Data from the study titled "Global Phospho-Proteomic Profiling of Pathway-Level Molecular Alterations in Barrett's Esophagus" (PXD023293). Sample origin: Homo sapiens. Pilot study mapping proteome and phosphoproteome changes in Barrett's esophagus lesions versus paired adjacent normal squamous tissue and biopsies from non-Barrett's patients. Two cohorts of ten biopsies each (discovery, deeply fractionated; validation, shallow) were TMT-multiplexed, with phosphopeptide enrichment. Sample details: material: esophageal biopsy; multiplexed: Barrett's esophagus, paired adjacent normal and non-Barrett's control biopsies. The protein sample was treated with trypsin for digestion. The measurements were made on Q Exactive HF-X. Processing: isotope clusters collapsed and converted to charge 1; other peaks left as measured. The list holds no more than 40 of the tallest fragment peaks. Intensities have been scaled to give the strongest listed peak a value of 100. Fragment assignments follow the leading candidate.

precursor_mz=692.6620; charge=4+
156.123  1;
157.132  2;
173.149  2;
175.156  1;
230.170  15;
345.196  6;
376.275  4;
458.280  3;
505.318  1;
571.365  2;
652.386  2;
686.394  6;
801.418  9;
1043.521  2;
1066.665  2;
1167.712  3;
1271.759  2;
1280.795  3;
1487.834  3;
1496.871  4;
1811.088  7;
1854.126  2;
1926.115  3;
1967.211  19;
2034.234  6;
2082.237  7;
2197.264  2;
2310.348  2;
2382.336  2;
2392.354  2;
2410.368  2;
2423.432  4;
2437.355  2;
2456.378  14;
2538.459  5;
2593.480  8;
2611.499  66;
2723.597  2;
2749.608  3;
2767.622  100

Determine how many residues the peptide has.
It has 16 residues.

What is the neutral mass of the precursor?
Result 2766.619 Da; calc: (m/z − 1.00728) × 4.

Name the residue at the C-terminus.
Lysine [K].

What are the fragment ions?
{"y1 +K(+229.16)": 376.275, "y2 +E": 505.318, "y3 +F": 652.386, "y5 +GK(+229.16)": 1066.665, "y6 +T": 1167.712, "y7 +L": 1280.795, "y9 +SE": 1496.871, "y10 +K(+229.16)": 1854.126, "y11 +L": 1967.211, "y12 +D": 2082.237, "y13 +D": 2197.264, "y14 +L": 2310.348, "y15 +L": 2423.432, "b1 +(+229.16)-D": 345.196, "b2 +L": 458.280, "b3 +L": 571.365, "b4 +D": 686.394, "b5 +D": 801.418, "b7 +LK(+229.16)": 1271.759, "b9 +SE": 1487.834, "b15": 2392.354, "prec": 2767.622, "whole tag": 230.170}

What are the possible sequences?
(+229.16)-DLLDDLK(+229.16)SELTGK(+229.16)FEK(+229.16) (99%)